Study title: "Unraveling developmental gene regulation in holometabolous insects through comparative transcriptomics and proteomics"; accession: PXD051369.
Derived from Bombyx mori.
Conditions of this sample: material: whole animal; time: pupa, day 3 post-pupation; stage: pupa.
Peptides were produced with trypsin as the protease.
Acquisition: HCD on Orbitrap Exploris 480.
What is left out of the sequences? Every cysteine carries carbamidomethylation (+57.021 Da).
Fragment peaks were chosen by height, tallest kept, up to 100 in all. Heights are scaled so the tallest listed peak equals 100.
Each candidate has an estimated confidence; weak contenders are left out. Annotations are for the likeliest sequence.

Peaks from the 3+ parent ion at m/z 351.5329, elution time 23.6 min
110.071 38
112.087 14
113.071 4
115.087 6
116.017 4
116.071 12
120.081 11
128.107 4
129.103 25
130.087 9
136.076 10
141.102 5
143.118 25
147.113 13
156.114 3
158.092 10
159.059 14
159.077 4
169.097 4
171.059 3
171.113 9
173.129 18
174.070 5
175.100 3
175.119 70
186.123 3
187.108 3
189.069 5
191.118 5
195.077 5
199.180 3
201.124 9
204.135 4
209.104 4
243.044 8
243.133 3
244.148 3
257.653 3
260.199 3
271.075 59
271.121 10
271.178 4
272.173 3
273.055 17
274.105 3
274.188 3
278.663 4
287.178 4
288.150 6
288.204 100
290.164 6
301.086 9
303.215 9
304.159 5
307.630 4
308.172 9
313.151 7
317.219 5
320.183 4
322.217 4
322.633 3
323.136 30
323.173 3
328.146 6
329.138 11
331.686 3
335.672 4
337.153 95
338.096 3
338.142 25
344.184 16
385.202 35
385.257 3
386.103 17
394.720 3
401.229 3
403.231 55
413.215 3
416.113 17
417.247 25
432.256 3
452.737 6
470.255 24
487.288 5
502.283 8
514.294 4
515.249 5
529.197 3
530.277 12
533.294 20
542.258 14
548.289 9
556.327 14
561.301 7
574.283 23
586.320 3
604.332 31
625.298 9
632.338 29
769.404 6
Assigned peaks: [(175.119, "y1"), (110.071, "H immonium"), (385.202, "y6(2+)"), (632.338, "y5"), (143.118, "a2"), (470.255, "y8(2+)"), (112.087, "R-NH3 immonium"), (158.092, "y1-NH3"), (308.172, "internal GLH"), (303.215, "y2"), (171.113, "b2"), (561.301, "y4"), (769.404, "y6"), (432.256, "y3")]
Rank 1: IGLHAEEKR
Reliability: near certain, 99%
Modified residues: none; Intensity explained: 23%; Taxon: Bombyx mori